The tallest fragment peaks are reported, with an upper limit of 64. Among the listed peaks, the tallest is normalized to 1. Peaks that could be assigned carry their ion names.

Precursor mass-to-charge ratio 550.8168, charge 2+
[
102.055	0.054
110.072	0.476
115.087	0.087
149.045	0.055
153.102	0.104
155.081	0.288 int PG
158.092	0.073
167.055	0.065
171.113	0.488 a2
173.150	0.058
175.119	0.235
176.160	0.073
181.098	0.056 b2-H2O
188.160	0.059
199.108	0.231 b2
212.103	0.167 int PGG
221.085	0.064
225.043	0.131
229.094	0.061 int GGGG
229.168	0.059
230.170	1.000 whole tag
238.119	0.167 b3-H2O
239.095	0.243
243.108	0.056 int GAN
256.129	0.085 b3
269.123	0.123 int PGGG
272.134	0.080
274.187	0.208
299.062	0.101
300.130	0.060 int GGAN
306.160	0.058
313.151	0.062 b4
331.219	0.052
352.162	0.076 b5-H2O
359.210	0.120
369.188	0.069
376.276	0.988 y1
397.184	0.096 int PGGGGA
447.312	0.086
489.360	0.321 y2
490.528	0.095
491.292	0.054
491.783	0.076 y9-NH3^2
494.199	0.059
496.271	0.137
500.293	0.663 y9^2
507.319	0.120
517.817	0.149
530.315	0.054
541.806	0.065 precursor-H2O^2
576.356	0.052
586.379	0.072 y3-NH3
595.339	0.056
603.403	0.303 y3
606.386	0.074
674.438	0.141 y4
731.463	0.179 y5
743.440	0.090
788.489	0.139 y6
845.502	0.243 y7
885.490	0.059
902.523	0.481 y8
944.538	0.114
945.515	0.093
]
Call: TPGGGGANLK(tmt) 99%
Modifications: a TMT 6/10/11-plex tag on K10; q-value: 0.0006; Species: Canis lupus

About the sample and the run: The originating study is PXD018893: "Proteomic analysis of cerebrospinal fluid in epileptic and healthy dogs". The analysed material came from Canis lupus familiaris. CSF proteins (35 µg) reduced, alkylated, acetone-precipitated, trypsin-digested, TMT sixplex labelled with pooled internal standard; nanoLC on 50 cm PepMap C18, 120 min gradient, Q Exactive Plus positive mode DDA Top8 with HCD. Conditions of this sample: material: cerebrospinal fluid. Proteolysis was carried out with trypsin. Acquired on Q Exactive Plus.